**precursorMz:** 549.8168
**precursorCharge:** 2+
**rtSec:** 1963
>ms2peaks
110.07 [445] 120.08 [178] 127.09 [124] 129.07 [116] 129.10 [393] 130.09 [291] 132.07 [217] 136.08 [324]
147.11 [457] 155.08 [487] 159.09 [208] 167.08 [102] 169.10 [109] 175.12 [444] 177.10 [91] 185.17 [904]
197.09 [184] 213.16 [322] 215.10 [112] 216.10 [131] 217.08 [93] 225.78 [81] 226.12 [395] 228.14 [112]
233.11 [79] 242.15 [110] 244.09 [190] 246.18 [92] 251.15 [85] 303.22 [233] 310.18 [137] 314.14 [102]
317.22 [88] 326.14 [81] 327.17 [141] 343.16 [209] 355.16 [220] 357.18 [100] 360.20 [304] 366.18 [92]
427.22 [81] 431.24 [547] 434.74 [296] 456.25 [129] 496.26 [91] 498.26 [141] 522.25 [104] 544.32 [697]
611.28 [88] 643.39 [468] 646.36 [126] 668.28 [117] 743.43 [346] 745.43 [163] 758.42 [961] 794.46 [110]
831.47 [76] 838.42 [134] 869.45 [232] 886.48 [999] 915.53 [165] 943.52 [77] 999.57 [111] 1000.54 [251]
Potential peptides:
#1 VLQDVLAGQR - secure, 99%
Modifications: none
Monoisotopic mass: 1097.6193 Da
Error: -0.2 ppm
Share of listed intensity explained: 49%
Fragment annotation: 129.07 int(AG), 175.12 y1, 185.17 a2, 213.16 b2, 215.10 int(DV), 216.10 int(QD-CO), 242.15 int(LQ), 244.09 int(QD), 343.16 int(QDV), 357.18 int(LQD), 360.20 y3, 431.24 y4, 434.74 y8-H2O 2+, 456.25 b4, 544.32 y5, 643.39 y6, 758.42 y7, 869.45 y8-NH3, 886.48 y8, 999.57 y9

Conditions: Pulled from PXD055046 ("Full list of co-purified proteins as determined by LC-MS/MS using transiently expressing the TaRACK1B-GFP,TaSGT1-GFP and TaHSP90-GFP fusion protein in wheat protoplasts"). In terms of species, the sample is from Triticum aestivum. Conditions of this sample: material: protoplasts; genotype: transient expression of TaSGT1-GFP; treatment: bait TaSGT1-GFP; time: 16 h after transfection; extract: immunoprecipitation eluate. Proteins were cut into peptides with trypsin. Fragmentation | HCD.